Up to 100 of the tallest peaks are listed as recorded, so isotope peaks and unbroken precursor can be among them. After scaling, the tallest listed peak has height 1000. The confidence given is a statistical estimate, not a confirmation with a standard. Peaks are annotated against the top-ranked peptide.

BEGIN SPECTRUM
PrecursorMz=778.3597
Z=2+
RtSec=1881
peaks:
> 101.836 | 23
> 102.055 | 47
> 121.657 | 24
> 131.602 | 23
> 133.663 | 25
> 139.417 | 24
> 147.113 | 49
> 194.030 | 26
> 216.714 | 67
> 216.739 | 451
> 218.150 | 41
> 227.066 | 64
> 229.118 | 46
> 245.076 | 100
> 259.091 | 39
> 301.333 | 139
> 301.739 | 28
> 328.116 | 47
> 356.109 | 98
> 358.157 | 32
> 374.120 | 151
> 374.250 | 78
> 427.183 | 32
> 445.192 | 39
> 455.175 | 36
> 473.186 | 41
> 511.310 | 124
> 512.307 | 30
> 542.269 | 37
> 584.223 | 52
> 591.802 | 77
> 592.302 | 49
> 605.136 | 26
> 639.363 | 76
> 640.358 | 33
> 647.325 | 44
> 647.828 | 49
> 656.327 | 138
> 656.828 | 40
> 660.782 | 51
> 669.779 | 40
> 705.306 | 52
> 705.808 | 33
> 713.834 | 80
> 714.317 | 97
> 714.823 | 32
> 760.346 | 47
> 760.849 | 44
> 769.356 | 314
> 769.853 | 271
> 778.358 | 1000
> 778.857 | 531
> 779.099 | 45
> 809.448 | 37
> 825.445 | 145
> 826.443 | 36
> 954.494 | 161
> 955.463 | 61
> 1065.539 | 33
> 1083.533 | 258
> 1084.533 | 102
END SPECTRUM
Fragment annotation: 147.113 -> y1 +K, 218.150 -> y2 +A, 374.250 -> y3 +R, 511.310 -> y4 +H, 639.363 -> y5 +Q, 825.445 -> y6 +W, 954.494 -> y7 +E, 1083.533 -> y8 +E, 542.269 -> y8^2+, 591.802 -> y9^2+ +V, 656.327 -> y10^2+ +E, 713.834 -> y11^2+ +D, 245.076 -> b2 +ED, 374.120 -> b3 +E, 473.186 -> b4 +V, 669.779 -> b10^2+, 705.306 -> b11^2+ +A, 647.325 -> y10-H2O^2+, 227.066 -> b2-H2O, 356.109 -> b3-H2O, 455.175 -> b4-H2O, 584.223 -> b5-H2O, 660.782 -> b10-H2O^2+, 102.055 -> a1, 445.192 -> a4, 769.356 -> prec-H2O^2+, 778.358 -> prec^2+, 229.118 -> int. EV, 259.091 -> int. EE, 592.302 -> y9^2+ isotope, 647.828 -> y10-H2O^2+ isotope, 656.828 -> y10^2+ isotope, 705.808 -> b11^2+ isotope, 769.853 -> prec-H2O^2+ isotope, 778.857 -> prec^2+ isotope, 826.443 -> y6 isotope, 1084.533 -> y8 isotope
Best candidate: EDEVEEWQHRAK (99%)
Modifications: none; Calculated monoisotopic mass: 1554.7063 Da; Error: -0.9 ppm; Explained intensity: 76%; Precursor neutral mass: 1554.705 Da; Order not shown by the fragments: none

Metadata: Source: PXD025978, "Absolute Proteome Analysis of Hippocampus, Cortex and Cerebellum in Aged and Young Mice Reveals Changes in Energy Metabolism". Sampled organism(s): Mus musculus. Experimental condition: strain: C57BL/10J; extract: SDS lysate, MED FASP LysC and trypsin digest. Proteins were digested with trypsin. Mass spectrometer: Q Exactive HF. Fragmentation method: HCD.